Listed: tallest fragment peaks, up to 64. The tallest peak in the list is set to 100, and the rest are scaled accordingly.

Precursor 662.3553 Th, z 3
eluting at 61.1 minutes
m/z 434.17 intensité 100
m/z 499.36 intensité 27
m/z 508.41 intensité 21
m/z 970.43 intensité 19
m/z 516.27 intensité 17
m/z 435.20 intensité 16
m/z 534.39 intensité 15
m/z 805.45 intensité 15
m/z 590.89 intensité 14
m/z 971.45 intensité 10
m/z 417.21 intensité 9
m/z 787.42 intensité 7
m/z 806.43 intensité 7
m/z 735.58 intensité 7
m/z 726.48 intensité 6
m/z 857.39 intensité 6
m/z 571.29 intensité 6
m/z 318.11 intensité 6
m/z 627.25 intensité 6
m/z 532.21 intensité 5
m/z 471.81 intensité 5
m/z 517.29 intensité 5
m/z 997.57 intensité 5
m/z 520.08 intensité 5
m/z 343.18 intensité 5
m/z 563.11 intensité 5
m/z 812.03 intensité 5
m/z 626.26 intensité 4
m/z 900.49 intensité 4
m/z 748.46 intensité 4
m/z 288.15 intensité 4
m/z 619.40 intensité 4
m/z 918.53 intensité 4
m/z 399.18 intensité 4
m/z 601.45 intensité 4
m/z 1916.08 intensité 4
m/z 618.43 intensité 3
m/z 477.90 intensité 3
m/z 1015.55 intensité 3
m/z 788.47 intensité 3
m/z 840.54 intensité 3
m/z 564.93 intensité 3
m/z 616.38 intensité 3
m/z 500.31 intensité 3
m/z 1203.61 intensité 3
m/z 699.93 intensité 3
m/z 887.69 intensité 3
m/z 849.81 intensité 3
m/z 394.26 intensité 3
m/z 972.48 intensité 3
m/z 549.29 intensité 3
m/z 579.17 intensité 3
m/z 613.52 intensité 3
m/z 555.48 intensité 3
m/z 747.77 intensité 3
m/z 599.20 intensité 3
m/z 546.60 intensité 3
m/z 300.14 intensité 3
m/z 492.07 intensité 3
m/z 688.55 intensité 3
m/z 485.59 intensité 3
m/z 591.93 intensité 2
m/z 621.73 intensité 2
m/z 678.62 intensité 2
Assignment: LSQHLYDLPLGTMVEIR - secure
PTMs: none
Chemical formula: C89H145N23O26S
Calculated mass: 1984.0452 Da
Share of listed intensity explained: 48%
Bonds covered: 9 of 16
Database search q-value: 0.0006
Protein match: NADH-cytochrome b5 reductase (TCDM_12526, V5AQN7)
Protein positions: 128-144
Precursor neutral mass: 1984.044 Da
Order not fixed by the main ion series: L1-L5, Y6-D7, T12-M13, I16-R17
Labelled peaks: y2 288.15, y3-H2O 399.18, y3 417.21, y9-H2O++ 499.36, y9++ 508.41, y4 516.27, y4 isotope 517.29, b9++ 534.39, y10++ 564.93, b5 579.17, b10++ 590.89, b11++ 619.40, b13-H2O++ 726.48, b13++ 735.58, y6 748.46, y7-H2O 787.42, y7 805.45, y7 isotope 806.43, b7 857.39, y8-H2O 900.49, y8 918.53, b8 970.43, b8 isotope 971.45, y9-H2O 997.57, y9 1015.55

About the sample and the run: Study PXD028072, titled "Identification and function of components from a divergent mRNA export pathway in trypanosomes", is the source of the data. Sample origin: Trypanosoma cruzi Dm28c. Sample details: strain: Dm28c; treatment: pull-down bait TcSub2. Digestion enzyme: trypsin. Instrument: LTQ Orbitrap XL ETD. The fragment scans are low resolution (about ±0.5 m/z).